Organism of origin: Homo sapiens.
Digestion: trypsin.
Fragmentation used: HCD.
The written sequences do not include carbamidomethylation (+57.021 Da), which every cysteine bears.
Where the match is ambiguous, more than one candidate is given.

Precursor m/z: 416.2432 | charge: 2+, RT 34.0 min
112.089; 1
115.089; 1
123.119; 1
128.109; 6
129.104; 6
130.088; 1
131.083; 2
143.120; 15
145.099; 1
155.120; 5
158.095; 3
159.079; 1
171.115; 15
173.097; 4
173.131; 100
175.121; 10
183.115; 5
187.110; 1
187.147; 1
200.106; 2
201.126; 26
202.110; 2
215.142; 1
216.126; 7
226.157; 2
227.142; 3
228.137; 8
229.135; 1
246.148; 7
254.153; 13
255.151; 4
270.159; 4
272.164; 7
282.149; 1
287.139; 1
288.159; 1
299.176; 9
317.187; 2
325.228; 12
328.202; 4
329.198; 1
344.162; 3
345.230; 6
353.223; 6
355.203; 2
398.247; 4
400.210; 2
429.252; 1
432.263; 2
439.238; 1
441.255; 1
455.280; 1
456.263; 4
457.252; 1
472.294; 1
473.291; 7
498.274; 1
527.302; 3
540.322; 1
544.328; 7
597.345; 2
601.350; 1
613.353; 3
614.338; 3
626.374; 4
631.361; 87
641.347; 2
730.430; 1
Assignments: 158.095 [y1-17] | 173.131 [a2] | 175.121 [y1] | 183.115 [b2-18] | 201.126 [b2] | 288.159 [b3] | 317.187 [y3] | 455.280 [y4-18] | 456.263 [y4-17] | 473.291 [y4] | 498.274 [b5-17] | 527.302 [y5-17] | 544.328 [y5] | 613.353 [y6-18] | 614.338 [y6-17] | 631.361 [y6] | 730.430 [y7]
Potential peptides:
#1 TVSARAAR (99%)
Modifications: none; Monoisotopic mass: 830.4722 Da; Precursor mass error: -0.5 ppm; Backbone bonds with an ion: 6 of 7; Protein match: Patatin-like phospholipase domain-containing protein 6 (PNPLA6, Q8IY17); Species: Homo sapiens; Neutral mass: 830.472 Da; Residues whose order the peaks leave open: none